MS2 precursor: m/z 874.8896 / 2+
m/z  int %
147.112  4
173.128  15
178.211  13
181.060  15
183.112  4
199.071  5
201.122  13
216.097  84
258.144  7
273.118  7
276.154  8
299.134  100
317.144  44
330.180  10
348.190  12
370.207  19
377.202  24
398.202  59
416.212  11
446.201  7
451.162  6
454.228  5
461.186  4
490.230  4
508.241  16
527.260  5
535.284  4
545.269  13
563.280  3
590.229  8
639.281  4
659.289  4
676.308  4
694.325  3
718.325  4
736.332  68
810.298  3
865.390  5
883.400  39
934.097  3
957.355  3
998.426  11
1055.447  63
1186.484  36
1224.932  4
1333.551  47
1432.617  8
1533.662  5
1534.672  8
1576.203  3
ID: SQTVFMGDFPMMTEK
Certainty: 99%
Other candidates: n/a
Elemental formula: C76H117N17O24S3; Monoisotopic mass: 1747.7620 Da; Precursor error: +1.5 ppm; Backbone bonds with an ion: 13 of 14; Protein: DNA-directed RNA polymerase subunit beta (rpoB, P60281); Location: 140-154; Protein's organism: Mycolicibacterium smegmatis; Neutral mass: 1747.765 Da; Order not shown by the fragments: S1-Q2
Fragment matches: 147.112 y1, 173.128 int TV-CO, 183.112 int TV-H2O, 199.071 b2-NH3, 201.122 int TV, 216.097 b2, 258.144 y2-H2O, 276.154 y2, 299.134 b3-H2O, 317.144 b3, 330.180 int TVF-H2O, 348.190 int TVF, 377.202 y3, 398.202 b4-H2O, 416.212 b4, 451.162 int FMGD, 461.186 int PMMT, 490.230 y4-H2O, 508.241 y4, 535.284 a5, 545.269 b5-H2O, 563.280 b5, 590.229 int PMMTE, 639.281 y5, 676.308 b6-H2O, 694.325 b6, 718.325 y6-H2O, 736.332 y6, 865.390 y7-H2O, 883.400 y7, 998.426 y8, 1055.447 y9, 1186.484 y10, 1333.551 y11, 1432.617 y12, 1533.662 y13, 1534.672 y13 iso1

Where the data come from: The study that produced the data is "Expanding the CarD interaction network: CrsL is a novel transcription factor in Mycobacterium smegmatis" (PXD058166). The sample was sourced from Mycolicibacterium smegmatis. Experimental condition: material: cells; genotype: CarD-FLAG; treatment: anhydrotetracycline induction; dose: 1 ng/mL anhydrotetracycline; time: stationary phase (24 h); medium: Middlebrook 7H9 with 0.2% glycerol and 0.05% Tween 80; extract: anti-FLAG immunoprecipitation eluate. Peptides were generated by digestion with trypsin. Mass spectrometer Orbitrap Fusion Lumos, fragmentation HCD.